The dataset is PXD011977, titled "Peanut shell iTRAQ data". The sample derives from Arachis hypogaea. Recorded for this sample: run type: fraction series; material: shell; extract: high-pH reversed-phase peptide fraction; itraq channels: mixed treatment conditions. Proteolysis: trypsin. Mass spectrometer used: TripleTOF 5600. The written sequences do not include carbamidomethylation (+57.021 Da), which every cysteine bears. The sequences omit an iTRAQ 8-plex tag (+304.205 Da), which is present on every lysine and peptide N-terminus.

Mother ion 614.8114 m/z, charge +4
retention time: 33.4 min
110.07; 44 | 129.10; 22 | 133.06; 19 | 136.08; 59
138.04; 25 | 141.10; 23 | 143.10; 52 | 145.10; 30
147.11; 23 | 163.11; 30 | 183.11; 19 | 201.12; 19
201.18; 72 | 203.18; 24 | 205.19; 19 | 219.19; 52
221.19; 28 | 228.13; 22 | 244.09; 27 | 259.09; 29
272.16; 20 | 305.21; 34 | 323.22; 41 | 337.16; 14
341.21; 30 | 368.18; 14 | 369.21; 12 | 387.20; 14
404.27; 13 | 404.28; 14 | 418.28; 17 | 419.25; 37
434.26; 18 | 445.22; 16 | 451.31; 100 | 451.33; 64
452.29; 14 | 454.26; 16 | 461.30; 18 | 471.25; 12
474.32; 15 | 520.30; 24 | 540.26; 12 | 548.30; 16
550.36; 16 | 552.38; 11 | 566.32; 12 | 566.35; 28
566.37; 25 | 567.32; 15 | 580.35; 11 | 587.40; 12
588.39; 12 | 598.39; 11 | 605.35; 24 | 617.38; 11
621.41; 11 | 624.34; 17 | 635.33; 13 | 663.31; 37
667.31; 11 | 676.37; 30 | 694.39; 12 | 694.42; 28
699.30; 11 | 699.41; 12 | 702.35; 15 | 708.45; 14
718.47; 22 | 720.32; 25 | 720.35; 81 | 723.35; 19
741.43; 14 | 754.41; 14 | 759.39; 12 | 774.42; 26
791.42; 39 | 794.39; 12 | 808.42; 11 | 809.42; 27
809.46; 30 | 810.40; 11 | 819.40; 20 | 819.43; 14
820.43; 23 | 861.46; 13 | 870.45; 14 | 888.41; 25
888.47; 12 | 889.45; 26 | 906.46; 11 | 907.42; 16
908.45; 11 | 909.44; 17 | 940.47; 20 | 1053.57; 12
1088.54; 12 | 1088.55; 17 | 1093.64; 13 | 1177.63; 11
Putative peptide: NEDGVSLSALNLMNQDK, 99%
Modifications: only the fixed ones | Elemental formula: C89[13C]14H174N28[15N]2O36S | Calculated mass: 2455.2838 Da
Labelled peaks: 272.16 internal LSA, 305.21 cleaved tag, 419.25 b1, 451.31 y1, 520.30 a2, 548.30 b2, 566.35 y2, 635.33 a3, 663.31 b3, 676.37 y3-H2O, 694.42 y3, 702.35 b4-H2O, 720.35 b4, 791.42 y4-NH3, 808.42 y4, 819.43 b5, 888.41 b6-H2O, 888.47 y14-H2O²⁺, 889.45 b6-NH3, 906.46 b6, 1088.55 b8-H2O, 1177.63 b9